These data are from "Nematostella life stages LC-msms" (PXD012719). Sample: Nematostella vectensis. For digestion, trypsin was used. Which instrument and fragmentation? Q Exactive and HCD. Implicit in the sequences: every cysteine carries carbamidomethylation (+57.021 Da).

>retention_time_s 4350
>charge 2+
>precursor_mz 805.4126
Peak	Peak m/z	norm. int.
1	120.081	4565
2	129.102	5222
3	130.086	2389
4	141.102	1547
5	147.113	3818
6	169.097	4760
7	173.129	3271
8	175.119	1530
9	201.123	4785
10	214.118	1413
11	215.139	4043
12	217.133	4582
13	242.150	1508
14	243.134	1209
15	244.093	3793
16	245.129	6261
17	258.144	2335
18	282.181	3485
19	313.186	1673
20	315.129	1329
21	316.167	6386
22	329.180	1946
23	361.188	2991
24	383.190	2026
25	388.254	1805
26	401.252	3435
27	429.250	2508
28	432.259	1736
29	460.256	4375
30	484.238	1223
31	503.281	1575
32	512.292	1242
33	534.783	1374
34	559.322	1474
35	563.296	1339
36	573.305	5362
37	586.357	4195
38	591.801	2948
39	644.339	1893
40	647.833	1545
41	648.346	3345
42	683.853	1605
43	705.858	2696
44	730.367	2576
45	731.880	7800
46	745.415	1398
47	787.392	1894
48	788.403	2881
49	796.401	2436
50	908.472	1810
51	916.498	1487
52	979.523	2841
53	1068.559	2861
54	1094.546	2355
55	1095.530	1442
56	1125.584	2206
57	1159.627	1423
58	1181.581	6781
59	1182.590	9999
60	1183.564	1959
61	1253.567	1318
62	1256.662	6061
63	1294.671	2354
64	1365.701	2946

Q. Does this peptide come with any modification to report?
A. No modification to report.

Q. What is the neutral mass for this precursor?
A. Multiplying (m/z − 1.00728) by 2 gives a neutral mass of 1608.811 Da.

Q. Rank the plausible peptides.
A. FPALSDAYNKDLQK
Estimated confidence: high

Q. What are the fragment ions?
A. 120.081 imm. F | 129.102 y1-H2O | 130.086 y1-NH3 | 147.113 y1 | 217.133 a2 | 245.129 b2 | 258.144 y2-NH3 | 282.181 internal PAL | 316.167 b3 | 388.254 y3 | 401.252 a4 | 429.250 b4 | 484.238 internal PALSD | 503.281 y4 | 647.833 y11++ | 731.880 y13++ | 745.415 y6 | 796.401 prec-H2O++ | 908.472 y7 | 979.523 y8 | 1094.546 y9 | 1181.581 y10 | 1294.671 y11 | 1365.701 y12

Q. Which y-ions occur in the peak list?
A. y1, y3, y4, y6, y7, y8, y9, y10, y11, y12 and y13.

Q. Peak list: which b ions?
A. b2, b3 and b4.